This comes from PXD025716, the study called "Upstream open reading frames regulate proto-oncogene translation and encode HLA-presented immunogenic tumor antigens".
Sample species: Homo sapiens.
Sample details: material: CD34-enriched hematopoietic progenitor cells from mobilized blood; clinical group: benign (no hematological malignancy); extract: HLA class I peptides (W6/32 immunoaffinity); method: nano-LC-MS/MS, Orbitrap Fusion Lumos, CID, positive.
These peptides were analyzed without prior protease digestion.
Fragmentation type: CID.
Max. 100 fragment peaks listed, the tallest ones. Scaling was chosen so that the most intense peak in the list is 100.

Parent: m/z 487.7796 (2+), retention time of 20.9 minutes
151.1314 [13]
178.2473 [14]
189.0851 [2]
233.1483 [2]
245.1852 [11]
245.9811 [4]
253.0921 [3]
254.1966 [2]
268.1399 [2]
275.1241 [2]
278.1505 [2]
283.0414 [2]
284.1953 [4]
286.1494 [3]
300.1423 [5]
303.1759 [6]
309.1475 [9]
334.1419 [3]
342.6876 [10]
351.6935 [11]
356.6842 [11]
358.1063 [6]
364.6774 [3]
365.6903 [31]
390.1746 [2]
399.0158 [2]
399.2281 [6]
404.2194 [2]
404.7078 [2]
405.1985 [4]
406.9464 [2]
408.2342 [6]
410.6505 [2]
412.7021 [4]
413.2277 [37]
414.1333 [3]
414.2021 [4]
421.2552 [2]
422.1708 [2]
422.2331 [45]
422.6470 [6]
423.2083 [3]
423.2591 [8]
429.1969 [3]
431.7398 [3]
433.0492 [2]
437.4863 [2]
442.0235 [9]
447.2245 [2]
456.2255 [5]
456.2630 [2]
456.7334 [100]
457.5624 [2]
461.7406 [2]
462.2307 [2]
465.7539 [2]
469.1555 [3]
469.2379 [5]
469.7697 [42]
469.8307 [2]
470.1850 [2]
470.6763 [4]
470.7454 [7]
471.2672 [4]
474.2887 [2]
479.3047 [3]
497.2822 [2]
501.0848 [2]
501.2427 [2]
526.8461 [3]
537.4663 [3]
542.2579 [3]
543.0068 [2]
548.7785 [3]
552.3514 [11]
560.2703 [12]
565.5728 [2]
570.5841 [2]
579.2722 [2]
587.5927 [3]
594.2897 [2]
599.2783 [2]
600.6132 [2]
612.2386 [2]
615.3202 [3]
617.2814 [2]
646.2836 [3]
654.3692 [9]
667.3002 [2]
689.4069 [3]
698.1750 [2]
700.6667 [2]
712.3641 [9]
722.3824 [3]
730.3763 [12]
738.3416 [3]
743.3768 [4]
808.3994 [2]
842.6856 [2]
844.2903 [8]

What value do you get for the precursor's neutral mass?
From (m/z − 1.00728) × 2 we get 973.545 Da.

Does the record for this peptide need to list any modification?
None to report.

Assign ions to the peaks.
| m/z | ion |
|---|---|
| 245.19 | y(2) |
| 268.14 | b(2)-18 |
| 284.20 | internal GIL |
| 286.15 | b(2) |
| 300.14 | b(5)-18^2+ |
| 309.15 | b(5)^2+ |
| 356.68 | b(6)-18^2+ |
| 365.69 | b(6)^2+ |
| 405.20 | b(3)-18 |
| 413.23 | b(7)-18^2+ |
| 421.26 | internal HGIL |
| 422.23 | b(7)^2+ |
| 423.21 | b(3) |
| 423.26 | y(7)^2+ |
| 542.26 | b(4)-18 |
| 552.35 | y(5) |
| 560.27 | b(4) |
| 599.28 | b(5)-18 |
| 617.28 | b(5) |
| 689.41 | y(6) |
| 712.36 | b(6)-18 |
| 730.38 | b(6) |

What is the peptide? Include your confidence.
ERHHGILL, 99%

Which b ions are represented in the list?
b2, b3, b4, b5, b6 and b7.

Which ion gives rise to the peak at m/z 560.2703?
The ion at m/z 560.2703 is b(4), corresponding to the first 4 residues (ERHH), charge 1+.